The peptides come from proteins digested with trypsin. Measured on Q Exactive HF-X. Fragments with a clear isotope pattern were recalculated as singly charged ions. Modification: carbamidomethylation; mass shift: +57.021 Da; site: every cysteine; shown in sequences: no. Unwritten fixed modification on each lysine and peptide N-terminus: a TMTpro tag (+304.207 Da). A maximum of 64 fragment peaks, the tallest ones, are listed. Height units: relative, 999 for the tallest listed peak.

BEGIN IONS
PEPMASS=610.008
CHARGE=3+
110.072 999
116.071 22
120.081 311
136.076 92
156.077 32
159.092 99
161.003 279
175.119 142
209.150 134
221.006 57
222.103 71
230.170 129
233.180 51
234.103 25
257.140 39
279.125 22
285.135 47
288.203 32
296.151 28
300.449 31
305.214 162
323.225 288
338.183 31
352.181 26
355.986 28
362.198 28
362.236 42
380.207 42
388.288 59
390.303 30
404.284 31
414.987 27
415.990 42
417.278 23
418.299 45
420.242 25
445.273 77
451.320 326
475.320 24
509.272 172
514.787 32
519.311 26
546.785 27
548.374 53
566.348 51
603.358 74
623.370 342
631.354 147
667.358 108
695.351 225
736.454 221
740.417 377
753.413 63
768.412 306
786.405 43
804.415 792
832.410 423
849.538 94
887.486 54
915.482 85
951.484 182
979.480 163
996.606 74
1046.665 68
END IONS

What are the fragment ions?
451.320  y1+
566.348  y2+
623.370  y3+
736.454  y4+
849.538  y5+
996.606  y6+
362.236  b1+
509.272  b2+
695.351  b3+
832.410  b4+
979.480  b5+
546.785  b6++
445.273  b2-CH4SO+
631.354  b3-CH4SO+
768.412  b4-CH4SO+
915.482  b5-CH4SO+
667.358  a3+
804.415  a4+
951.484  a5+
257.140  internal-HF-CO
285.135  internal-HF
110.072  immonium H
120.081  immonium F
159.092  immonium W
305.214  cleaved tag

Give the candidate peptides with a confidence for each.
GM(+15.99)WHFLLGDK 98%